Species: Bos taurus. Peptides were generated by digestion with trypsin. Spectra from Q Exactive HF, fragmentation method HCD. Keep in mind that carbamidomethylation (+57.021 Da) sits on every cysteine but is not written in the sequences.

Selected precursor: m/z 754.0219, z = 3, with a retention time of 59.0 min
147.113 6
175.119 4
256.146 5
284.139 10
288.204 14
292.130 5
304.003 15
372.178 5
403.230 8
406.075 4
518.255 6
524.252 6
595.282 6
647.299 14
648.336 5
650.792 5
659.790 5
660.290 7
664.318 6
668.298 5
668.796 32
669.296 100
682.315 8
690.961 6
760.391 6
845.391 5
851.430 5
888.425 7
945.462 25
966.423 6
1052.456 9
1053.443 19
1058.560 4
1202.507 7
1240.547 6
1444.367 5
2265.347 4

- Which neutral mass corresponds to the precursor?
  The value is 2259.044 Da, the product of (m/z − 1.00728) and 3.

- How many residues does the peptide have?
  20 residues.

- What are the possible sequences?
  HSAEVASYQDNIGQLEN[+0.9840]DLR
Chance of being right: 99%
Other possibilities: none

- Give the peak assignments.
  175.119 y_1, 288.204 y_2, 403.230 y_3, 518.255 y_4, 647.299 y_5, 760.391 y_6, 945.462 y_8, 1058.560 y_9, 524.252 b_5, 595.282 b_6, 682.315 b_7, 845.391 b_8, 1202.507 b_11, 372.178 y_6-NH3^2+